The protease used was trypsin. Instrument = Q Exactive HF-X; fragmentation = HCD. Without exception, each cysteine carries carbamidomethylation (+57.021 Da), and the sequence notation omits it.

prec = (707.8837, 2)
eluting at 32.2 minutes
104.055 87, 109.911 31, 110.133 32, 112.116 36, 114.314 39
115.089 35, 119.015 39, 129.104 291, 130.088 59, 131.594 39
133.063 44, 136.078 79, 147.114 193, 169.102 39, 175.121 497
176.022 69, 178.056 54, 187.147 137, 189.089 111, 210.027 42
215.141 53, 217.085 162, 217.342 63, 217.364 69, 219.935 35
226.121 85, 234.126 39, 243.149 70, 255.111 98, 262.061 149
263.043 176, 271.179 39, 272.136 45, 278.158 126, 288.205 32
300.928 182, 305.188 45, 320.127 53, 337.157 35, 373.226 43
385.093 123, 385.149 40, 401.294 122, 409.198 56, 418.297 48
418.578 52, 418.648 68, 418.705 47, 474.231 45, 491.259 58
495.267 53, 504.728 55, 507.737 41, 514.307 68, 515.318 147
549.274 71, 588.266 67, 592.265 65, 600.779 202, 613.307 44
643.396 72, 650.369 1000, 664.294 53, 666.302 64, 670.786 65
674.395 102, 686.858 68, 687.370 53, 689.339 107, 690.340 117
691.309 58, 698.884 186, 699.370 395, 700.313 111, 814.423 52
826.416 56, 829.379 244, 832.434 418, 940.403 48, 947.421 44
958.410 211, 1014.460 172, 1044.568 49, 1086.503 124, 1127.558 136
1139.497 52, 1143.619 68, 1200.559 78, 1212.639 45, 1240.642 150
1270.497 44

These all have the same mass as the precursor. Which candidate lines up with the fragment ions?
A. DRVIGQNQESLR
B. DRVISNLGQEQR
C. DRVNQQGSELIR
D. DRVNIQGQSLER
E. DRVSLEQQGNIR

C, that is, DRVNQQGSELIR. Ion matches (b and y): 7 for A, 5 for B, 12 for C, 5 for D and 7 for E.

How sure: 99%
Fragment annotation: {"y1": 175.121, "y2": 288.205, "y3": 401.294, "y6": 674.395, "y9": 1044.568, "y10": 1143.619, "y11²⁺": 650.369, "b2": 272.136, "b5": 613.307, "b9": 1014.460, "b9²⁺": 507.737, "b10": 1127.558, "b11": 1240.642, "y2-NH3": 271.179, "b2-NH3": 255.111, "a11": 1212.639, "p-H2O²⁺": 698.884, "p-NH3²⁺": 699.370}
Another precursor seems to contribute: SENKEYQEMMK (2+), giving y1 147.114, b2 217.085, y2 278.158, y3 409.198, b5 588.266, y5 666.302, y7 958.410, y8 1086.503